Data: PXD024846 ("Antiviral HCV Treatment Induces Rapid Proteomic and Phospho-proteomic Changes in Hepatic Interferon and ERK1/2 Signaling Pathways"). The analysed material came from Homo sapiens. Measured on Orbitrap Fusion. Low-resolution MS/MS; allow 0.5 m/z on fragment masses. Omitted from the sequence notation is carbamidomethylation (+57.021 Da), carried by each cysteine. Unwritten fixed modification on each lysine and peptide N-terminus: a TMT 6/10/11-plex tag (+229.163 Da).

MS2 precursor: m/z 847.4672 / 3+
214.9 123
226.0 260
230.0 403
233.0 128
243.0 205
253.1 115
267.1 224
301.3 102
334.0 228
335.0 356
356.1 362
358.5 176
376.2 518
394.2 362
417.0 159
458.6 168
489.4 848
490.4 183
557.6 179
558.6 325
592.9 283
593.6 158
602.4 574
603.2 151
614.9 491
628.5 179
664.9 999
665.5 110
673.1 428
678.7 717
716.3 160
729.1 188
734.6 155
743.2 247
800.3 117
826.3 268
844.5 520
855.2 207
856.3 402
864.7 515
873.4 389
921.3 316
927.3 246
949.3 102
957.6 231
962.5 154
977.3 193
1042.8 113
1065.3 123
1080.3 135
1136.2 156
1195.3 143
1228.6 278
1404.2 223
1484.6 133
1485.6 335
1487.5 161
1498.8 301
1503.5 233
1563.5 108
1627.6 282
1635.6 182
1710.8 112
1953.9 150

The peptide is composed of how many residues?
Residue count: 17.

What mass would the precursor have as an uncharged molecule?
M = (m/z − 1.00728) × 3 = 2539.380 Da.

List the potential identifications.
  FRNS[+79.9663]VEGLNQEIEIIIK (prob. 0.99)

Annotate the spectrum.
y1 376.2
y2 489.4
y3 602.4
y5 844.5
y6 957.6
y9++ 664.9
y11 1498.8
b2++ 267.1
y13-H2O++ 855.2
b4-H3PO4 716.3
b9-H3PO4 1228.6
b9-H3PO4++ 614.9
b10-H3PO4++ 678.7
b11-H3PO4 1485.6
b11-H3PO4++ 743.2
b12-H3PO4++ 800.3
b14-H3PO4++ 921.3
b15-H3PO4 1953.9
b15-H3PO4++ 977.3
b4-H3PO4++ or y4++ 358.5
y2 iso1 490.4

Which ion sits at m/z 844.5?
The identity of the m/z 844.5 peak is y5: the last 5 residues (EIIIK), charge 1+.